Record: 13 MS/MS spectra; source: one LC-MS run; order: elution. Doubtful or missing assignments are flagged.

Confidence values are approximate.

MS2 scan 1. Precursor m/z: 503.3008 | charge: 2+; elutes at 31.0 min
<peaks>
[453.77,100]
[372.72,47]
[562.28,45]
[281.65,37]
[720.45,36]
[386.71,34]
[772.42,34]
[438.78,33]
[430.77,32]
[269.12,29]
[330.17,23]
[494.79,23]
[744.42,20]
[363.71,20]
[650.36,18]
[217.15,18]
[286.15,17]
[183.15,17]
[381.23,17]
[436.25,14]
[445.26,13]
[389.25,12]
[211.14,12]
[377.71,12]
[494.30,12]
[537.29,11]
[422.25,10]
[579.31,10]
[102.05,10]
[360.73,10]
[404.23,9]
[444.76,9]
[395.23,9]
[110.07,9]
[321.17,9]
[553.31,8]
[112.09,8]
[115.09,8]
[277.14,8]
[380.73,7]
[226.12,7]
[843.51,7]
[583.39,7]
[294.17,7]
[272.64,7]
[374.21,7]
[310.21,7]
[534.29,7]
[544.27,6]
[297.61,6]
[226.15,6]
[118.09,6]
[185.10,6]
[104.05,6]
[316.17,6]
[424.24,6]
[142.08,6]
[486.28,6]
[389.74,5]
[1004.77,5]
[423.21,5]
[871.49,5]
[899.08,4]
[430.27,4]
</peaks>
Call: ERHRPLVV - very high, 99%
Precursor mass error: -0.9 ppm
Explained intensity: 51%
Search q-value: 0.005
Labelled peaks:
102.05 a(1)
110.07 imm(H)
112.09 imm(R-NH3)
118.09 y(1)
183.15 int PL-CO
211.14 int PL
217.15 y(2)
269.12 b(2)-NH3
281.65 b(4)-NH3++
286.15 b(2)
294.17 int RH
310.21 int PLV
330.17 b(5)-NH3++
360.73 y(6)++
386.71 b(6)-NH3++
395.23 b(6)++
423.21 b(3)
430.27 y(7)-NH3++
436.25 b(7)-NH3++
438.78 y(7)++
444.76 b(7)++
494.30 precursor-H2O++
494.79 precursor-NH3++
562.28 b(4)-NH3
579.31 b(4)
583.39 y(5)
720.45 y(6)
772.42 b(6)-NH3
871.49 b(7)-NH3

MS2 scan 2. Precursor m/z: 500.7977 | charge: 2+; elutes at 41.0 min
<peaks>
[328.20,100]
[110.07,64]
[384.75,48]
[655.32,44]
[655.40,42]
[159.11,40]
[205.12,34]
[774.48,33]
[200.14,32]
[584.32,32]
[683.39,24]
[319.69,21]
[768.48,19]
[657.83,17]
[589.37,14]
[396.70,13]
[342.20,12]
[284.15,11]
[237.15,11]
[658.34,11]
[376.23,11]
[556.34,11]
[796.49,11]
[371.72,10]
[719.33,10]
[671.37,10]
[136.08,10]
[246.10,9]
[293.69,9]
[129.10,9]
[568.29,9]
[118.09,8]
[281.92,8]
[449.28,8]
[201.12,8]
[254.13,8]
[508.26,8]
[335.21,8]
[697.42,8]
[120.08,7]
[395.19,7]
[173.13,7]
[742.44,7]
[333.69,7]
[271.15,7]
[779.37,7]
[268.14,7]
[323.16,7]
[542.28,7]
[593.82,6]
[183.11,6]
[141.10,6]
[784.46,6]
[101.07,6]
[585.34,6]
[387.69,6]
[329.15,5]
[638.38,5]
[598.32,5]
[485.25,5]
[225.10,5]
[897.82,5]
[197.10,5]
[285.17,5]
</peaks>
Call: NRKGQVLSV - high, 95%
Precursor mass error: -1.7 ppm
Explained intensity: 19%
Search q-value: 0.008
Labelled peaks:
101.07 imm(Q)
118.09 y(1)
205.12 y(2)
254.13 b(2)-NH3
271.15 b(2)
284.15 b(5)-NH3++
333.69 b(6)-NH3++
342.20 b(6)++
584.32 b(5)
683.39 b(6)
768.48 a(7)
796.49 b(7)

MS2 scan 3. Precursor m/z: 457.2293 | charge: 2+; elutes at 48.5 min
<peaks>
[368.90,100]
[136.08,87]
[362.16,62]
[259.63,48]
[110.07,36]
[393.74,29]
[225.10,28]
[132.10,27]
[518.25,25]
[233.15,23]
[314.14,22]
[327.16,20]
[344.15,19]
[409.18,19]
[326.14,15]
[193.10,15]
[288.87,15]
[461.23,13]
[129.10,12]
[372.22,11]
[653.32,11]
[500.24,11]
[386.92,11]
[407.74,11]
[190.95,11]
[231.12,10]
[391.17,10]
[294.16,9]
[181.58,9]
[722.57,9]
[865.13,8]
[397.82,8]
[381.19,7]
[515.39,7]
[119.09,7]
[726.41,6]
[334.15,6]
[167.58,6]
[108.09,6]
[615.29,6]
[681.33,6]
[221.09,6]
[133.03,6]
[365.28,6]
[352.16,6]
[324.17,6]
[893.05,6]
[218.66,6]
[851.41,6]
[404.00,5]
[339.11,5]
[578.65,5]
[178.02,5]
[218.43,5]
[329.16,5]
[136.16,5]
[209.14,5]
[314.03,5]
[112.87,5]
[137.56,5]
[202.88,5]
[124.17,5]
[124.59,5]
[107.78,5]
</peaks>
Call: HSHVGYTL - very high, 98%
Precursor mass error: -1.4 ppm
Explained intensity: 47%
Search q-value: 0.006
Labelled peaks:
110.07 imm(H)
132.10 y(1)
136.08 imm(Y)
193.10 int GY-CO
221.09 int GY
225.10 b(2)
231.12 b(4)++
233.15 y(2)
259.63 b(5)++
294.16 int HVG
324.17 int SHV
344.15 b(3)-H2O
362.16 b(3)
381.19 int SHVG
461.23 b(4)
500.24 b(5)-H2O
518.25 b(5)

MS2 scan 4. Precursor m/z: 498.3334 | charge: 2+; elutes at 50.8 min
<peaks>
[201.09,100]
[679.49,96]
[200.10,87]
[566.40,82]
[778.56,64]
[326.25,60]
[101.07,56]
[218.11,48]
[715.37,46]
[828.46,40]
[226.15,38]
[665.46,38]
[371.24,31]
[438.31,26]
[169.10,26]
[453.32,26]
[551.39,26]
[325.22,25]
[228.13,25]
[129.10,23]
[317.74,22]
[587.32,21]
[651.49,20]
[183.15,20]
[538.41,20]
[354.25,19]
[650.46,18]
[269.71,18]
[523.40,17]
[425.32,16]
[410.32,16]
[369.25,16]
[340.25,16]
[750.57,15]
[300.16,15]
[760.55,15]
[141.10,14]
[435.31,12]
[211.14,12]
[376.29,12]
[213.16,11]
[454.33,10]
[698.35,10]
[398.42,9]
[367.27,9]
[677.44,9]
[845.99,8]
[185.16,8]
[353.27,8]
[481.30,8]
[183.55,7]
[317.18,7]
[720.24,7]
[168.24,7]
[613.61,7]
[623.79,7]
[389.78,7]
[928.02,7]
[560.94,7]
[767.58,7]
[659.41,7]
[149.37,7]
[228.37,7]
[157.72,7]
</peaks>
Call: KPKVIIVQA - very high, 99%
Precursor mass error: -1.7 ppm
Explained intensity: 63%
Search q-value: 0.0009
Labelled peaks:
101.07 imm(Q)
185.16 int VI-CO
200.10 y(2)-H2O
201.09 y(2)-NH3
213.16 int VI
218.11 y(2)
226.15 b(2)
228.13 int VQ
300.16 y(3)-NH3
317.18 y(3)
325.22 int PKV
326.25 a(3)
340.25 b(6)++
354.25 b(3)
389.78 b(7)++
425.32 a(4)
435.31 b(4)-H2O
438.31 int PKVI
453.32 b(4)
538.41 a(5)
551.39 int PKVII
566.40 b(5)
650.46 int PKVIIV
651.49 a(6)
679.49 b(6)
760.55 b(7)-H2O
778.56 b(7)

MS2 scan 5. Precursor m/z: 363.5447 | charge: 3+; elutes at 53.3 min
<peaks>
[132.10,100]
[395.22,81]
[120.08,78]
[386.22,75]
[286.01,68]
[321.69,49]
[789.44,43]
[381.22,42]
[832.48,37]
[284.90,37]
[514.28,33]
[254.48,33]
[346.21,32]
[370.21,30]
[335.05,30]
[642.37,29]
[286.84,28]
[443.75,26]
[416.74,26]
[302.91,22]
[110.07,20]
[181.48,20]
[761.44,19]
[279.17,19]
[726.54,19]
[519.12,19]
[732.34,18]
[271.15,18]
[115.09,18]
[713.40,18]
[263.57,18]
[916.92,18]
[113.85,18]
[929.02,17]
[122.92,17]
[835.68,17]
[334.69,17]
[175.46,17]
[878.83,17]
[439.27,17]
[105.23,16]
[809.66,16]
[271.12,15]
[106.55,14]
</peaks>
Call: NRKDKFPAI - very high, 99%
Precursor mass error: -1.4 ppm
Explained intensity: 42%
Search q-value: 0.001
Labelled peaks:
120.08 imm(F)
132.10 y(1)
271.15 b(2)
321.69 b(5)++
386.22 b(6)-H2O++
395.22 b(6)++
443.75 b(7)++
514.28 b(4)
642.37 b(5)
761.44 a(6)
789.44 b(6)

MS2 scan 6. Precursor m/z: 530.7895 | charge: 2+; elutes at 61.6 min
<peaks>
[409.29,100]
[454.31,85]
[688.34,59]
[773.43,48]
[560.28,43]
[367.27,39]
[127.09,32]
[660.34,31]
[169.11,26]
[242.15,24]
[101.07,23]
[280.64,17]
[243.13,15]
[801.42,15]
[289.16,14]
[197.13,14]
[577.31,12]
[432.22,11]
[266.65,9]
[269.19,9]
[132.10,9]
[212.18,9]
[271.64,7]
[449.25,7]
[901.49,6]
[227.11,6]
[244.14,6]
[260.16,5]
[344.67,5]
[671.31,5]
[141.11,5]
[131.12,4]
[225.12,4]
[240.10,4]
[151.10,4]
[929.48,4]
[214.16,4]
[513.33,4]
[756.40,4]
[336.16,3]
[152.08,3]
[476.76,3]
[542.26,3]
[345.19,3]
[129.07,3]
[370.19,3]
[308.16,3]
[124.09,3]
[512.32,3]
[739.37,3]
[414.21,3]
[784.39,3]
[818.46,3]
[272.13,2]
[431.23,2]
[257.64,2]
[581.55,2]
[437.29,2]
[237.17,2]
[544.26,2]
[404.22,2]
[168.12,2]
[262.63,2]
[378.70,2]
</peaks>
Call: SRTSQQLQL - very high, 99%
Precursor mass error: -2.7 ppm
Explained intensity: 45%
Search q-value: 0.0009
Labelled peaks:
101.07 imm(Q)
132.10 y(1)
227.11 b(2)-NH3
242.15 y(2)-H2O
243.13 y(2)-NH3
244.14 b(2)
260.16 y(2)
271.64 b(5)-H2O++
272.13 b(5)-NH3++
280.64 b(5)++
336.16 b(6)-NH3++
344.67 b(6)++
345.19 b(3)
404.22 a(4)
414.21 b(4)-H2O
432.22 b(4)
542.26 b(5)-H2O
560.28 b(5)
660.34 a(6)
671.31 b(6)-NH3
688.34 b(6)
773.43 a(7)
784.39 b(7)-NH3
801.42 b(7)
901.49 a(8)
929.48 b(8)

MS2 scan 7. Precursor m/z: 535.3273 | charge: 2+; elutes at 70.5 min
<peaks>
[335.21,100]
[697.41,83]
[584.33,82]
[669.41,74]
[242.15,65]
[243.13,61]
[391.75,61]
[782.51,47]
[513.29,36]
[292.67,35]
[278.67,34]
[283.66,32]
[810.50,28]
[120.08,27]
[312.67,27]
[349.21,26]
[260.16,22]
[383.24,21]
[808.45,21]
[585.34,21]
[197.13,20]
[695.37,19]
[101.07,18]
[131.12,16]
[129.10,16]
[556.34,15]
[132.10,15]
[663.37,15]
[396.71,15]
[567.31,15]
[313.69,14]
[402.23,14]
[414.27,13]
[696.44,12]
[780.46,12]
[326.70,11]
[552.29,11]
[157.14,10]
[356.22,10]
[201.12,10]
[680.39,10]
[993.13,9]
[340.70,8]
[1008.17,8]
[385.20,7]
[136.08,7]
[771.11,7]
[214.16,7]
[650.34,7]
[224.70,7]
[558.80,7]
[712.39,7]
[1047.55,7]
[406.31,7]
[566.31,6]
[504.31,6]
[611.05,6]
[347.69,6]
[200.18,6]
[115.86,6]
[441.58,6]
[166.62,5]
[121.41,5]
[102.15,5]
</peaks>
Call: NRNKAILQL - very high, 99%
Precursor mass error: -0.3 ppm
Explained intensity: 52%
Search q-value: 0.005
Labelled peaks:
101.07 imm(Q)
132.10 y(1)
242.15 y(2)-H2O
243.13 y(2)-NH3
260.16 y(2)
283.66 b(5)-H2O++
292.67 b(5)++
340.70 b(6)-NH3++
349.21 b(6)++
356.22 y(3)-NH3
385.20 b(3)
513.29 b(4)
556.34 a(5)
566.31 b(5)-H2O
567.31 b(5)-NH3
584.33 b(5)
669.41 a(6)
680.39 b(6)-NH3
697.41 b(6)
782.51 a(7)
810.50 b(7)

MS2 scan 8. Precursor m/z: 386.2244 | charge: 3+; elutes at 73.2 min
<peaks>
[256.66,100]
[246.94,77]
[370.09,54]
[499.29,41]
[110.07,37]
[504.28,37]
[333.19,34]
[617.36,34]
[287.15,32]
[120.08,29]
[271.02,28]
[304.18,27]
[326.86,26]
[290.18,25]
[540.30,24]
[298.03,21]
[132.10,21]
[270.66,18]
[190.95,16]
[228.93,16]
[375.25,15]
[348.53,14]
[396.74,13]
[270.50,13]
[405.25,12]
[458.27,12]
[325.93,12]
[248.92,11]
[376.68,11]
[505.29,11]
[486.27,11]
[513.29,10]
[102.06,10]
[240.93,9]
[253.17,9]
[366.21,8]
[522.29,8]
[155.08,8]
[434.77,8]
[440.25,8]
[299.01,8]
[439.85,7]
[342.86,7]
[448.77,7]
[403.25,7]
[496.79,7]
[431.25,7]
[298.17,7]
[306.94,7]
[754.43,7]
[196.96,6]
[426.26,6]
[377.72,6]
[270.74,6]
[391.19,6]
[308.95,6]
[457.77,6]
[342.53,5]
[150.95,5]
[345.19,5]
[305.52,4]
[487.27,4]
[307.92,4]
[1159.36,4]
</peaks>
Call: FRVHIRSEL - very high, 99%
Precursor mass error: +0.1 ppm
Explained intensity: 37%
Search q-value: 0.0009
Labelled peaks:
102.06 imm(E)
110.07 imm(H)
120.08 imm(F)
132.10 y(1)
270.66 b(4)++
287.15 b(2)-NH3
304.18 b(2)
375.25 a(3)
377.72 y(6)++
396.74 b(6)-NH3++
403.25 b(3)
405.25 b(6)++
440.25 b(7)-NH3++
448.77 b(7)++
486.27 y(4)-H2O
496.79 y(8)-NH3++
504.28 y(4)
505.29 y(8)++
513.29 b(8)++
522.29 b(4)-H2O
540.30 b(4)
617.36 y(5)
754.43 y(6)

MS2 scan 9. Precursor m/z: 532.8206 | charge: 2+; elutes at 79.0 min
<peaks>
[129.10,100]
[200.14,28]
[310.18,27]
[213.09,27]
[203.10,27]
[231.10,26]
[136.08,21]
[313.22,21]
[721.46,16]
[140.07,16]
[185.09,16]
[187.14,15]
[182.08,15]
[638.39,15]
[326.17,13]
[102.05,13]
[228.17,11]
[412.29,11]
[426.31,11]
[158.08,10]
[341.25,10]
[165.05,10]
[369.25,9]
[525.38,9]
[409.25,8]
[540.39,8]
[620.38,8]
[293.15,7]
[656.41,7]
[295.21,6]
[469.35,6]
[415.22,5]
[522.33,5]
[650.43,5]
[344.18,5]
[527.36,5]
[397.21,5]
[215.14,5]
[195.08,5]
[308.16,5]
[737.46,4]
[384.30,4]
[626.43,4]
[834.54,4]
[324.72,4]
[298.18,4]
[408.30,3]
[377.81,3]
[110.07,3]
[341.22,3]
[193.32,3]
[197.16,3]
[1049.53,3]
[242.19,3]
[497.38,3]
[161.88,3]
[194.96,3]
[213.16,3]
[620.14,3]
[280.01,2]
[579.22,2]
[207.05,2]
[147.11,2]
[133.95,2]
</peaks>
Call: ETIAKLVKY - very high, 99%
Precursor mass error: -1.0 ppm
Explained intensity: 49%
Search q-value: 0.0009
Labelled peaks:
102.05 a(1)
136.08 imm(Y)
182.08 y(1)
203.10 a(2)
213.09 b(2)-H2O
231.10 b(2)
293.15 y(2)-NH3
310.18 y(2)
313.22 int IAK
326.17 b(3)-H2O
341.25 int KLV
344.18 b(3)
397.21 b(4)-H2O
409.25 y(3)
412.29 int AKLV
415.22 b(4)
426.31 int IAKL
469.35 int KLVK
522.33 y(4)
638.39 b(6)-H2O
650.43 y(5)
656.41 b(6)
721.46 y(6)
737.46 b(7)-H2O
834.54 y(7)

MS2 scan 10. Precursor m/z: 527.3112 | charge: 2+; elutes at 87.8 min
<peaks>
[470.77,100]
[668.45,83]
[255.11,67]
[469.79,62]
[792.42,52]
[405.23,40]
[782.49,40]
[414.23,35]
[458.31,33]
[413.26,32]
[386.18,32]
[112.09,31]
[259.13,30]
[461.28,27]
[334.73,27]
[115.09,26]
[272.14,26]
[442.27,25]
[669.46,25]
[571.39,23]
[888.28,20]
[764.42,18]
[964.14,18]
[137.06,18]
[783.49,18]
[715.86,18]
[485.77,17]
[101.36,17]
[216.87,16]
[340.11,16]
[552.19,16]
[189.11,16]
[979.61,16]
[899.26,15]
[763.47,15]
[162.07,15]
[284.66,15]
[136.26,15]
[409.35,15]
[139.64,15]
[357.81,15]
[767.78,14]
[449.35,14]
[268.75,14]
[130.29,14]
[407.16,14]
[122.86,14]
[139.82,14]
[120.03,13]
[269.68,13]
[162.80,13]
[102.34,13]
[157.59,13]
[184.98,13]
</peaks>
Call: DRNPIGRIL - very high, 99%
Precursor mass error: -1.2 ppm
Explained intensity: 41%
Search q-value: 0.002
Labelled peaks:
112.09 imm(R-NH3)
255.11 b(2)-NH3
272.14 b(2)
334.73 y(6)++
386.18 b(3)
405.23 b(7)++
458.31 y(4)
461.28 y(8)-NH3++
469.79 y(8)++
571.39 y(5)
668.45 y(6)
782.49 y(7)
792.42 b(7)-NH3

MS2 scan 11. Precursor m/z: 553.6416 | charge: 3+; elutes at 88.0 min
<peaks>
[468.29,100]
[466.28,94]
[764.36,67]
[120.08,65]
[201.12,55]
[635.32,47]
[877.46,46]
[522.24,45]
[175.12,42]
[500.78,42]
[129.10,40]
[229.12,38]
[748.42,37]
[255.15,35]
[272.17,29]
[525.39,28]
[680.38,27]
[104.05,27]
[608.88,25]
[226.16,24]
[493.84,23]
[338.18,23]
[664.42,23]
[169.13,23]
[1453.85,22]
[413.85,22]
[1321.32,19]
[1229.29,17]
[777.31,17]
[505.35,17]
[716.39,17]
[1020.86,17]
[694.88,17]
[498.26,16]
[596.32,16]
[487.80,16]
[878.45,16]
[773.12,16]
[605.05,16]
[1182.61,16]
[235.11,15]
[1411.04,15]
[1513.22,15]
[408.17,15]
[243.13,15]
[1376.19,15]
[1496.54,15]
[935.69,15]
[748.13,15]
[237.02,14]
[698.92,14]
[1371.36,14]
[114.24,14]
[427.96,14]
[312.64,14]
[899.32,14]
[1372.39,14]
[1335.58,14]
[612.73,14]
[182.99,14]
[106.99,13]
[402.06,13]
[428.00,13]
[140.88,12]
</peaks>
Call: FDYRGRLSPVPVPR - high, 90%
Precursor mass error: -1.4 ppm
Explained intensity: 28%
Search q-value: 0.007
Labelled peaks:
120.08 imm(F)
175.12 y(1)
235.11 a(2)
255.15 y(2)-NH3
272.17 y(2)
466.28 y(12)+++
468.29 y(4)
498.26 b(8)++
596.32 b(10)++
664.42 y(6)
698.92 y(12)++

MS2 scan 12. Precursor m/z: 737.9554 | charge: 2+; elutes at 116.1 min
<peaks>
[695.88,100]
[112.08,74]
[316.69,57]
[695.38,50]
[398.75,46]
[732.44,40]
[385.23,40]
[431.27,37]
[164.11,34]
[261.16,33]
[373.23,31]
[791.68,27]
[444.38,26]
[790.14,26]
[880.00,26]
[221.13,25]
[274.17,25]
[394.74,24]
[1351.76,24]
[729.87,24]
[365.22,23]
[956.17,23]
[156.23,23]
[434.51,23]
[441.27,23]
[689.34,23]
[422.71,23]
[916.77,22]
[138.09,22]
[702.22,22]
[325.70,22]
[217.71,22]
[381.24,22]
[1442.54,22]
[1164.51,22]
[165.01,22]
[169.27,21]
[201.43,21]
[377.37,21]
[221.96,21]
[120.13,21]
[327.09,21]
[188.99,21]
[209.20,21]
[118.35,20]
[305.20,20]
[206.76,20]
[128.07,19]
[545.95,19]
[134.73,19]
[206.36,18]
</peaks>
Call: no reliable match

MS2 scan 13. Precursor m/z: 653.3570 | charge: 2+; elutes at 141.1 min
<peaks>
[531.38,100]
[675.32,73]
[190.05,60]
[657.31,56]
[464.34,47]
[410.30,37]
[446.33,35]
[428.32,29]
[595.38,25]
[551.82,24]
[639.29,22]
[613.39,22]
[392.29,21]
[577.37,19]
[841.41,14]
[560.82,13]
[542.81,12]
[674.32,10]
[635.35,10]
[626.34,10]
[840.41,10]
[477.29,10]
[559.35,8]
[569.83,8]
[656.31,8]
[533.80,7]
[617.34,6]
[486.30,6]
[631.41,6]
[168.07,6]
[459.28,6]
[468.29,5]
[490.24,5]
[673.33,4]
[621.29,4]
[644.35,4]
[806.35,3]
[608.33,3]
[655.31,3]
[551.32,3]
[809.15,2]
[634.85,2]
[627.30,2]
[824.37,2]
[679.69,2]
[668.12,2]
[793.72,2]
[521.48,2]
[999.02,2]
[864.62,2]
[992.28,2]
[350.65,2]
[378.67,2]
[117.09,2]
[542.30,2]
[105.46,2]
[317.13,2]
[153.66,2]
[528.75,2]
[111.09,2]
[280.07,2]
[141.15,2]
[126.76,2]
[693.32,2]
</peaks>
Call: no confident match

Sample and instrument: Sample organism: Homo sapiens. Experimental condition: material: peripheral blood mononuclear cells; clinical group: acute myeloid leukemia; extract: HLA-bound peptides (immunoprecipitation). No protease was used to prepare these peptides. Fragmentation = HCD.